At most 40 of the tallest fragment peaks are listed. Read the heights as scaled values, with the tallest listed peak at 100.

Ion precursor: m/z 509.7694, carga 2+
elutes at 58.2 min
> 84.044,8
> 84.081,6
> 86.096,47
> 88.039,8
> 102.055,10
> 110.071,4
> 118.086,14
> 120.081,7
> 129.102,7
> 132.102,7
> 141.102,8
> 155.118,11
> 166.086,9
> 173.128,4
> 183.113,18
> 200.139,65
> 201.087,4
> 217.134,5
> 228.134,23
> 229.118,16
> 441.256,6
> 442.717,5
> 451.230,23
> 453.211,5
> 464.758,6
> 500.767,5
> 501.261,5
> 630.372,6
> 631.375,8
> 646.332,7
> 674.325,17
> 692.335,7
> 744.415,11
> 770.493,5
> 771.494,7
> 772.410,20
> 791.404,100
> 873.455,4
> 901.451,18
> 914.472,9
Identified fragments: 791.404 [y7] | 200.139 [a2] | 86.096 [L/I immonium] | 451.230 [b8 2+] | 228.134 [b2] | 772.410 [b7] | 901.451 [b8] | 229.118 [y2-H2O] | 118.086 [y1] | 744.415 [a7] | 102.055 [E immonium] | 84.044 [E-H2O immonium] | 120.081 [F immonium] | 441.256 [b4] | 442.717 [b8-NH3 2+] | 501.261 [precursor-NH3 2+] | 500.767 [precursor-H2O 2+] | 873.455 [a8]
Candidate peptides:
  NIGRSPFEV (prob. 99%)
Chemical formula: C45H71N13O14 | Precursor mass error: -0.1 ppm | Bond coverage: 4 of 8 | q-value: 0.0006 | Species: Homo sapiens

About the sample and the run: The sample comes from Homo sapiens. Sample details: run type: fraction series; strain: SK-N-MC expressing HLA-A*02:01; material: cells; health: Ewing sarcoma; treatment: interferon gamma; dose: 100 IU/mL; time: 24 h; extract: HLA class I peptides (bb7.2 immunoprecipitation); fraction: 1. Digestion enzyme: none used. How were the spectra acquired? On Orbitrap Fusion, using HCD.